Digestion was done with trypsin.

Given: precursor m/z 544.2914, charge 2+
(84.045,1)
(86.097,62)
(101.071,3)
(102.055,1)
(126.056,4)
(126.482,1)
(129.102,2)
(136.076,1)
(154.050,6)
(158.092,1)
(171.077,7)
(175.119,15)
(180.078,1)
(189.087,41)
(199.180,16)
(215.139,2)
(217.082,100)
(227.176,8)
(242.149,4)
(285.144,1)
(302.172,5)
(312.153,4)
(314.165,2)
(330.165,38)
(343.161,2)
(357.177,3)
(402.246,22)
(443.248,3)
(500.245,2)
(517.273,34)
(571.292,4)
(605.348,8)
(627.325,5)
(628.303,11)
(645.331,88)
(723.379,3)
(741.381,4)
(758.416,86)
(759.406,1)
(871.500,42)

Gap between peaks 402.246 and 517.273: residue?
A gap of 115.027 fits aspartate (D), residue mass 115.027.

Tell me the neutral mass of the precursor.
Neutral mass = 2 × (m/z − 1.00728) = 1086.568 Da.

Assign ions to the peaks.
175.12: y1
402.25: y3
517.27: y4
645.33: y5
758.42: y6
871.50: y7
217.08: b2
330.17: b3
443.25: b4
158.09: y1-NH3
500.25: y4-NH3
627.33: y5-H2O
628.30: y5-NH3
314.17: y5-H2O++
312.15: b3-H2O
189.09: a2
302.17: a3
199.18: internal IL-CO
227.18: internal IL
242.15: internal LQ
343.16: internal QDV
357.18: internal LQD
84.05: Imm-E-H2O
86.10: Imm-L/I
101.07: Imm-Q
102.06: Imm-E

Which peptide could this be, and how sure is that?
SEILQDVQR - secure, 99%